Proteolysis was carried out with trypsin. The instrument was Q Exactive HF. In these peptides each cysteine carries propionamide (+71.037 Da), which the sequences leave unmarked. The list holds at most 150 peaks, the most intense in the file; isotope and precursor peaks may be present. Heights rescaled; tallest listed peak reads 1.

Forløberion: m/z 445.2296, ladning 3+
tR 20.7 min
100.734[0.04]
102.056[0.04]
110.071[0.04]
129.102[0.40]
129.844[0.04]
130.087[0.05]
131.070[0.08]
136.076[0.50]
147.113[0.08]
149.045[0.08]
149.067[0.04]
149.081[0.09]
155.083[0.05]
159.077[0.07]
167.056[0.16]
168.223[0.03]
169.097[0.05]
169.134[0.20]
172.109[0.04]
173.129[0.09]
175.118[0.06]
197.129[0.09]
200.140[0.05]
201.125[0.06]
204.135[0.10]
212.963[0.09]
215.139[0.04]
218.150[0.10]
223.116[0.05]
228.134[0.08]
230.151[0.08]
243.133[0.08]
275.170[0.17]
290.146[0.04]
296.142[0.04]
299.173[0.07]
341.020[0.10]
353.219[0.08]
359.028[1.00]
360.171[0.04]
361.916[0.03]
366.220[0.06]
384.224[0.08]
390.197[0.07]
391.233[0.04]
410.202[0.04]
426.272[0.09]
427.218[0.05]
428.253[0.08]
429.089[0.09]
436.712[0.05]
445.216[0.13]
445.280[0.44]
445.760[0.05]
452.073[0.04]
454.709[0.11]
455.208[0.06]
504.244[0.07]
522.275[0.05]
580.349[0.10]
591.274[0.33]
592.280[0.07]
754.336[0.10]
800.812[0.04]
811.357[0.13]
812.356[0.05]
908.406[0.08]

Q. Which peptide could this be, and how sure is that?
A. TKPVPGYSNDAGK
Match probability: 0.99

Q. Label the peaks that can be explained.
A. 129.10: y(1)-H2O, 130.09: y(1)-NH3, 136.08: imm. Y, 147.11: y(1), 204.14: y(2), 230.15: b(2), 275.17: y(3), 296.14: y(6) 2+, 390.20: y(4), 426.27: b(4), 454.71: y(9) 2+, 455.21: y(9) 2+ 13C, 504.24: y(5), 580.35: b(6), 591.27: y(6), 592.28: y(6) 13C, 754.34: y(7), 811.36: y(8), 812.36: y(8) 13C, 908.41: y(9)